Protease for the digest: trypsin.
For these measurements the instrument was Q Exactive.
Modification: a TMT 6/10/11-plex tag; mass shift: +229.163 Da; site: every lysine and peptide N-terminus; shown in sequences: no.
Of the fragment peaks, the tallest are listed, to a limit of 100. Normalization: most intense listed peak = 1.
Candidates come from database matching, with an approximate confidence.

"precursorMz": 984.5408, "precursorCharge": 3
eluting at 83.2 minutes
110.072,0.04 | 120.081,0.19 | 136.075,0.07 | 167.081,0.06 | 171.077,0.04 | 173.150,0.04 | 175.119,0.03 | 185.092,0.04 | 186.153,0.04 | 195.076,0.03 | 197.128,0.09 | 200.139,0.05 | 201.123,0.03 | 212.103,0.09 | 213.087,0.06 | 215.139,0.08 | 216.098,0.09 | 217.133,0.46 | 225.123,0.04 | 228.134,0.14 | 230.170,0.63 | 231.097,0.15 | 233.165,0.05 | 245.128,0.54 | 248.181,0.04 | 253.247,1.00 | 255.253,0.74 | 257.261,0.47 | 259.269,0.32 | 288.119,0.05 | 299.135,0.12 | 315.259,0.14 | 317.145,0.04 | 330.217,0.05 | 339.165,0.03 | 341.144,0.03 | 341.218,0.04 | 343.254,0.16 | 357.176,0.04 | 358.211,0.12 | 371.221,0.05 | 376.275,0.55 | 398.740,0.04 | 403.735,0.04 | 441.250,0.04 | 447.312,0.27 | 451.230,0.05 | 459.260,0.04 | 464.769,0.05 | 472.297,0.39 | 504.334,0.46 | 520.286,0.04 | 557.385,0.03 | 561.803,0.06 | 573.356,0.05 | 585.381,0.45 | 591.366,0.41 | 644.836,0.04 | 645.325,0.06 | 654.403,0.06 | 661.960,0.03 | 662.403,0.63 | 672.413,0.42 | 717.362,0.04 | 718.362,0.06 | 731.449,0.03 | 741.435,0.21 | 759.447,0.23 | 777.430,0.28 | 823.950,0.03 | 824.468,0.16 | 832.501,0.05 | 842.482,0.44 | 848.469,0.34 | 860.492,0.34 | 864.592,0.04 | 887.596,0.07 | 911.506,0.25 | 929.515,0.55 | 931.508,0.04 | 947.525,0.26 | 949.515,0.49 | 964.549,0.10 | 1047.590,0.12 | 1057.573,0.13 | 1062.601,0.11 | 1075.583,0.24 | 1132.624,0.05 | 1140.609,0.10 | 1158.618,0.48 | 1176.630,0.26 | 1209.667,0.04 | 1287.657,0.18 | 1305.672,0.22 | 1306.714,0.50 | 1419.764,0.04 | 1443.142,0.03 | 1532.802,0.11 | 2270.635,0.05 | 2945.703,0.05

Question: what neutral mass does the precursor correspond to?
With 1.00728 as the proton mass, (m/z − 1.00728) × 3 = 2950.601 Da.

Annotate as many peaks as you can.
m/z 376.28: y1+ +K
m/z 447.31: y2+ +A
m/z 504.33: y3+ +G
m/z 591.37: y4+ +S
m/z 662.40: y5+ +A
m/z 777.43: y6+ +D
m/z 848.47: y7+ +A
m/z 949.52: y8+ +T
m/z 1062.60: y9+ +I
m/z 1209.67: y10+ +F
m/z 1306.71: y11+ +P
m/z 1140.61: y20++
m/z 343.25: b1+ +I
m/z 472.30: b2+ +E
m/z 585.38: b3+ +L
m/z 672.41: b4+ +S
m/z 759.45: b5+ +S
m/z 860.49: b6+ +T
m/z 947.53: b7+ +S
m/z 1075.58: b8+ +Q
m/z 1176.63: b9+ +T
m/z 1305.67: b10+ +E
m/z 1532.80: b12+ +IN
m/z 573.36: y4-H2O+
m/z 931.51: y8-H2O+
m/z 654.40: b4-H2O+
m/z 741.44: b5-H2O+
m/z 842.48: b6-H2O+
m/z 929.52: b7-H2O+
m/z 1057.57: b8-H2O+
m/z 1158.62: b9-H2O+
m/z 1287.66: b10-H2O+
m/z 315.26: a1+
m/z 557.39: a3+
m/z 731.45: a5+
m/z 832.50: a6+
m/z 1047.59: a8+
m/z 197.13: internal-IT-H2O
m/z 200.14: internal-IN-CO
m/z 201.12: internal-LS
m/z 213.09: internal-TE-H2O
m/z 215.14: internal-IT
m/z 216.10: internal-SQ
m/z 217.13: internal-PF-CO
m/z 228.13: internal-IN
m/z 231.10: internal-TE
m/z 245.13: internal-PF
m/z 288.12: internal-TAD
m/z 299.14: internal-TSQ-H2O
m/z 317.15: internal-TSQ
m/z 339.17: internal-EIN-H2O
m/z 341.22: internal-INL
m/z 357.18: internal-EIN
m/z 358.21: internal-LPF
m/z 459.26: internal-PFIT
m/z 645.33: internal-PFITAD
m/z 120.08: immonium F
m/z 230.17: cleaved tag

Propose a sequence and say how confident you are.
{"IELSSTSQTEINLPFITADASGAK": "almost certain, 99%"}